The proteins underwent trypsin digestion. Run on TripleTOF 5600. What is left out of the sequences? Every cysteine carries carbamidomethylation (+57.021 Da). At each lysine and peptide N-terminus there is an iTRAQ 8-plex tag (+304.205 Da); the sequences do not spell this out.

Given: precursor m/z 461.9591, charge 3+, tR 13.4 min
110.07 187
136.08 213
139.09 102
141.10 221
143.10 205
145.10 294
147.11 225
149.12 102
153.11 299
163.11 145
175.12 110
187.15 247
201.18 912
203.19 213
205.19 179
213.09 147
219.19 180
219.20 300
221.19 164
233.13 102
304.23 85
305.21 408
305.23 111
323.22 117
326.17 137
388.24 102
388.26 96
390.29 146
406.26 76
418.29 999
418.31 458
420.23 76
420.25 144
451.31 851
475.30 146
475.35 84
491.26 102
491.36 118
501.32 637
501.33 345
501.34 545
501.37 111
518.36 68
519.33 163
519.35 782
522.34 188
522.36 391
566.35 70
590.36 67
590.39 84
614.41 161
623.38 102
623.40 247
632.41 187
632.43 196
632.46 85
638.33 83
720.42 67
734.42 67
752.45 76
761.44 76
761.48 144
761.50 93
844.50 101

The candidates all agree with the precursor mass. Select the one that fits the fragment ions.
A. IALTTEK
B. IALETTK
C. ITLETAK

ITLETAK, option C. Matched b and y ion counts: 2 for A, 2 for B and 8 for C.

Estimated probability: 99%
Peak identities:
418.29: b1
451.31: y1
519.35: b2
305.21: whole tag
522.36: y2
501.33: b2-H2O
623.40: y3
632.43: b3
614.41: b3-H2O
761.48: b4
491.36: a2
844.50: b5-H2O
752.45: y4